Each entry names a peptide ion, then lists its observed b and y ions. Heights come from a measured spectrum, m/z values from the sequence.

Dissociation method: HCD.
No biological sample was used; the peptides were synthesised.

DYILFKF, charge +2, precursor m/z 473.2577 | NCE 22
166.086	19	y1
279.098	87	b2
294.181	22	y2
334.213	12	y5(2+)
390.718	3	b6(2+)
392.182	40	b3
415.744	4	y6(2+)
441.250	35	y3
505.266	14	b4
554.334	92	y4
652.334	8	b5
667.418	100	y5
780.429	1	b6

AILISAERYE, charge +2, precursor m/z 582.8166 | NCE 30
148.060	3	y1
185.128	46	b2
298.213	45	b3
311.124	2	y2
411.297	3	b4
434.214	1	y7(2+)
467.225	4	y3
498.329	1	b5
596.267	8	y4
667.305	17	y5
754.337	100	y6
854.509	3	b8
867.421	46	y7
980.505	33	y8

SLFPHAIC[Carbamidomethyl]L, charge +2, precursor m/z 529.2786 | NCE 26
132.102	18	y1
201.123	69	b2
292.133	41	y2
327.174	1	b6(2+)
348.192	10	b3
383.716	2	b7(2+)
405.217	2	y3
429.221	25	y7(2+)
463.731	6	b8(2+)
476.254	1	y4
485.763	2	y8(2+)
582.303	3	b5
613.313	29	y5
653.341	12	b6
710.365	76	y6
766.425	26	b7
857.434	100	y7
926.455	18	b8

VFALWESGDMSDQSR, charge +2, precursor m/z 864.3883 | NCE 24
175.119	6	y1
247.144	30	b2
262.151	6	y2
318.181	87	b3
390.210	9	y3
431.265	33	b4
505.237	9	y4
592.269	17	y5
617.345	26	b5
649.259	16	y11(2+)
705.801	14	y12(2+)
723.309	19	y6
741.320	12	y13(2+)
746.387	22	b6
814.854	4	y14(2+)
833.419	9	b7
838.336	13	y7
895.357	49	y8
982.389	100	y9
1005.468	4	b9
1111.432	90	y10
1136.508	3	b10
1297.511	88	y11
1410.595	14	y12
1481.633	9	y13

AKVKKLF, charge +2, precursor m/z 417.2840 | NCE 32
166.086	96	y1
200.139	67	b2
278.202	3	b5(2+)
279.170	17	y2
299.208	27	b3
317.718	4	y5(2+)
334.745	26	b6(2+)
381.765	57	y6(2+)
407.265	80	y3
427.303	11	b4
535.360	70	y4
555.398	19	b5
634.429	100	y5
668.482	25	b6
762.524	8	y6

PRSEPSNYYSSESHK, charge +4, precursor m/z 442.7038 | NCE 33
147.113	8	y1
171.100	2	b3(2+)
186.106	2	y3(2+)
235.622	21	b4(2+)
254.161	20	b2
284.148	40	b5(2+)
284.172	11	y2
294.143	7	y5(2+)
327.664	8	b6(2+)
337.659	9	y6(2+)
341.193	10	b3
371.204	27	y3
384.685	27	b7(2+)
401.176	3	y10(3+)
419.190	8	y7(2+)
466.217	15	b8(2+)
470.236	85	b4
500.246	13	y4
500.722	3	y8(2+)
567.289	4	b5
587.278	49	y5
601.260	2	y10(2+)
649.786	2	y11(2+)
654.321	19	b6
674.310	100	y6
768.363	70	b7
837.374	26	y7
931.427	7	b8
1000.437	4	y8
1201.512	1	y10

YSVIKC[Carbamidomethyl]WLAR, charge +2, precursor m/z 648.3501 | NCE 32
175.119	14	y1
246.156	9	y2
251.103	29	b2
350.171	22	b3
359.240	5	y3
417.226	23	y6(2+)
463.255	4	b4
473.768	21	y7(2+)
523.302	18	y8(2+)
545.319	19	y4
566.818	40	y9(2+)
705.350	87	y5
751.381	3	b6
833.445	100	y6
937.460	1	b7
946.529	64	y7
1045.598	19	y8
1132.630	9	y9

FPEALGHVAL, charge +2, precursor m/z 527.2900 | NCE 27
132.102	6	y1
203.139	12	y2
245.128	14	b2
302.207	4	y3
374.171	7	b3
376.690	35	b7(2+)
426.224	39	b8(2+)
439.266	2	y4
445.208	4	b4
453.756	100	y9(2+)
461.743	49	b9(2+)
496.288	9	y5
558.292	3	b5
609.372	7	y6
615.314	2	b6
680.409	14	y7
752.373	28	b7
809.452	25	y8
851.441	10	b8
906.504	11	y9
922.478	4	b9

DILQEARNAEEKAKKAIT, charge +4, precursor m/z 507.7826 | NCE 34
120.066	12	y1
229.118	19	b2
233.150	4	y2
316.211	1	y6(2+)
380.258	4	y7(2+)
432.282	2	y4
444.779	5	y8(2+)
477.276	4	y13(3+)
520.290	9	y14(3+)
560.377	2	y5
562.976	31	y15(3+)
599.327	1	b16(3+)
600.671	100	y16(3+)
631.414	5	y6
715.410	3	y13(2+)
759.509	2	y7
779.931	10	y14(2+)
843.960	3	y15(2+)
888.551	1	y8

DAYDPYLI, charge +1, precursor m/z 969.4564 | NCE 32
187.071	100	b2
245.186	74	y2
350.135	86	b3
408.249	17	y3
465.162	100	b4
505.302	96	y4
562.214	91	b5
725.278	55	b6
838.362	23	b7